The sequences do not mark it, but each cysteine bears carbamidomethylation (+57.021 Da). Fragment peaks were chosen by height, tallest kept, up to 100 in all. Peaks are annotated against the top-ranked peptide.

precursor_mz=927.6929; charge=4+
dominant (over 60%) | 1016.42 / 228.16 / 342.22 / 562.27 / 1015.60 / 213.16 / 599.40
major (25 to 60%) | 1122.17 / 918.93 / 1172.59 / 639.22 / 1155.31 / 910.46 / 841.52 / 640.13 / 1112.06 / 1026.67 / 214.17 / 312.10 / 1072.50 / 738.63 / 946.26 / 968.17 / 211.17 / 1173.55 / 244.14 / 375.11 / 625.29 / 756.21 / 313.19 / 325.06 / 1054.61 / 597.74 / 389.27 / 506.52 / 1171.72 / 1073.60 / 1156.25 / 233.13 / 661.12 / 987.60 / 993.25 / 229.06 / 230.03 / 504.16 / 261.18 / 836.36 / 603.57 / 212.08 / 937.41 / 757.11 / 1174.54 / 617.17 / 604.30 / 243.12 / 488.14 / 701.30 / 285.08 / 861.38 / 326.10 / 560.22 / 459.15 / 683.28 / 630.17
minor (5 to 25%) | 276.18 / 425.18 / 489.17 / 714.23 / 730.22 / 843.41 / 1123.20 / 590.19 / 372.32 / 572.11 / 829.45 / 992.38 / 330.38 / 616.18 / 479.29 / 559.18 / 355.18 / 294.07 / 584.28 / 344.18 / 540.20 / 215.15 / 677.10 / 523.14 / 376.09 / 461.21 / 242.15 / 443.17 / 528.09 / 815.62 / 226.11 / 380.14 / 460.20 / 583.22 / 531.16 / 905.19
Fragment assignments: 312.10 y2 +HR; 425.18 y3 +I; 562.27 y4 +H; 677.10 y5 +D; 968.17 y7 +QY; 1172.59 y9 +GF; 836.36 y13++; 937.41 y15++ +DS; 1015.60 y17++ +GV; 1072.50 y18++ +I; 1171.72 y20++ +AQ; 861.38 b8; 992.38 b9 +M; 294.07 y2-H2O; 488.14 b4-H2O; 559.18 b5-H2O; 560.22 b5-NH3; 730.22 b7-NH3; 843.41 b8-H2O; 1173.55 y9 iso1
Interpretation: QTYIALGNMMTAAAQIGVDSCPIEGFQYDHIHR
Match confidence: confident, 99%
Other possibilities: none found
Mods: only the fixed ones
Molecular formula: C161H247N45O50S3
Precursor mass error: +2.5 ppm
Share of listed intensity explained: 21%
Protein match: Putative NAD(P)H nitroreductase YfkO (yfkO, O34475)
Residues: 146-178
Species: Bacillus subtilis
Precursor neutral mass: 3706.742 Da

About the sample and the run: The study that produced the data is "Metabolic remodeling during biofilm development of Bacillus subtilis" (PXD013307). The sample analysed here came from Bacillus subtilis subsp. subtilis NCIB 3610 = ATCC 6051 = DSM 10. Sample details: strain: NCIB 3610; material: pellicle biofilm cells; time: 32 h. Digestion of the proteins employed trypsin. Fragmentation = HCD. The fragment scans are low resolution (about ±0.5 m/z).